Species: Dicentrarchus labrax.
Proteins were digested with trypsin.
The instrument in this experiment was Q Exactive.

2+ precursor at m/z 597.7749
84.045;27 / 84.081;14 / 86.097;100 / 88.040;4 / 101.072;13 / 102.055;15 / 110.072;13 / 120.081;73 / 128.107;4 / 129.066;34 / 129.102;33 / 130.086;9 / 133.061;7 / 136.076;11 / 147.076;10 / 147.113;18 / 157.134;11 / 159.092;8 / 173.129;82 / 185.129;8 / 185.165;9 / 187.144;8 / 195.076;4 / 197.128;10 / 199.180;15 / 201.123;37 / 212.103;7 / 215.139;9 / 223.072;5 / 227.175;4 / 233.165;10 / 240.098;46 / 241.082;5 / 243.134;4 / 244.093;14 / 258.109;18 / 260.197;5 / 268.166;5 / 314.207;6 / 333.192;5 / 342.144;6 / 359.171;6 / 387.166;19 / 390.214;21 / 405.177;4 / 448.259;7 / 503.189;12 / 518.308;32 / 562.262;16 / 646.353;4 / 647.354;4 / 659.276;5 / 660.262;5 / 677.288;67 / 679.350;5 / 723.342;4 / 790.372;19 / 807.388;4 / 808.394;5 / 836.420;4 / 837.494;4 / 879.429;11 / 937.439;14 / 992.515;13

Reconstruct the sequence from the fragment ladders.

Precursor m/z = 597.7749, charge = 2+, neutral mass = 1193.535 Da.

Here is the y series, read from the C-terminus and starting from water plus a proton (19.018):
y1 147.113: +128.095 = K
y2 333.192: +186.079 = W
y3 390.214: +57.022 = G
y5 562.262: +172.048 = a gap consistent with D + G
y6 677.288: +115.026 = D
y7 790.372: +113.084 = L/I
y8 937.439: +147.067 = F
Taking the last y ion from MH+ leaves 257.10 = a gap consistent with A + W, or E + Q

With a proton (1.007) as the starting point, the b ladder from the N-terminus reads:
b2 258.109: +257.102 = a gap consistent with A + W, or C(+57.02) + P, or E + Q
b3 405.177: +147.068 = F

These singly charged ions give only part of the sequence: [gap 257.102]FLD[gap 172.048]GWK. I and L are not distinguished.

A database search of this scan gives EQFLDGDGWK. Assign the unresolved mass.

257.102: EQ, 257.101 by calculation
172.048: GD, 172.048 by calculation
Total: 1193.535 Da calculated, 1193.535 Da from the precursor.

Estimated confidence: 0.99
Labelled peaks: 147.113 y1+, 333.192 y2+, 390.214 y3+, 562.262 y5+, 677.288 y6+, 790.372 y7+, 937.439 y8+, 258.109 b2+, 405.177 b3+, 129.102 y1-H2O+, 130.086 y1-NH3+, 659.276 y6-H2O+, 660.262 y6-NH3+, 240.098 b2-H2O+, 241.082 b2-NH3+, 387.166 b3-H2O+, 102.055 a1+, 84.045 Imm-E-H2O, 84.081 Imm-K-NH3, 86.097 Imm-L/I, 88.040 Imm-D, 101.072 Imm-Q, 120.081 Imm-F, 159.092 Imm-W